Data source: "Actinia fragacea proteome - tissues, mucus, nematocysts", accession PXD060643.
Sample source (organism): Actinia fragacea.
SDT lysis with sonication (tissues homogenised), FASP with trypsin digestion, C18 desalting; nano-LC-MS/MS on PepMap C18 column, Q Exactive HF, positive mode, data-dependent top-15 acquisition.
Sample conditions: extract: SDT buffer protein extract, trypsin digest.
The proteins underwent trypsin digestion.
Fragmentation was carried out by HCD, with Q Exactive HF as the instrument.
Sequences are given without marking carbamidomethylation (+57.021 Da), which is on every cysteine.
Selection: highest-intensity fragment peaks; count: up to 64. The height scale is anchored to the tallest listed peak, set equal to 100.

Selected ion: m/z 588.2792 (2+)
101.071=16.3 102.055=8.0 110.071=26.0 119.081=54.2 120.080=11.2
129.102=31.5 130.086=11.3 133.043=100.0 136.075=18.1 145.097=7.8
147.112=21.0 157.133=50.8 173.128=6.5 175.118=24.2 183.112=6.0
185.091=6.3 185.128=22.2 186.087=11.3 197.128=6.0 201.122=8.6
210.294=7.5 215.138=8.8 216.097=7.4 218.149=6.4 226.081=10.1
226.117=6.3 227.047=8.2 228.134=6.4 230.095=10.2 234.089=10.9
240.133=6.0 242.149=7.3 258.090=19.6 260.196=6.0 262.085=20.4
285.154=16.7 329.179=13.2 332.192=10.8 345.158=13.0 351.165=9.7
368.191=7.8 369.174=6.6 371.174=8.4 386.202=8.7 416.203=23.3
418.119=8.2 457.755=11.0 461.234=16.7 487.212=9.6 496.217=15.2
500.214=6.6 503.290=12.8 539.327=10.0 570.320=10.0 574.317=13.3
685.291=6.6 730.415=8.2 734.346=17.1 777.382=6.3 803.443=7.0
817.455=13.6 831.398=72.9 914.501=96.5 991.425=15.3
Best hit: AICPCIENAK - 0.99
Mods: only the fixed ones
Elemental formula: C48H82N14O16S2
Calculated monoisotopic mass: 1174.5475 Da
Share of listed intensity explained: 47%
Cleavages seen: 8 of 9
Protein match: Armadillo repeat-containing protein 4-like (LOC116295602, A0A6P8HVG8)
Residues: 888-897
Specificity: one end was not made by the enzyme
Stretches of unproven order: A1-I2
Fragment annotation:
147.112: y1 +K
218.149: y2 +A
332.192: y3 +N
461.234: y4 +E
574.317: y5 +I
734.346: y6 +C
831.398: y7 +P
416.203: y7(2+)
991.425: y8 +C
496.217: y8(2+)
185.128: b2 +AI
345.158: b3 +C
129.102: y1-H2O
130.086: y1-NH3
201.122: y2-NH3
487.212: y8-H2O(2+)
157.133: a2
371.174: int(ICP)
418.119: int(CPC)
500.214: int(PCIE)
685.291: int(PCIENA)
102.055: imm E
133.043: imm C(cam)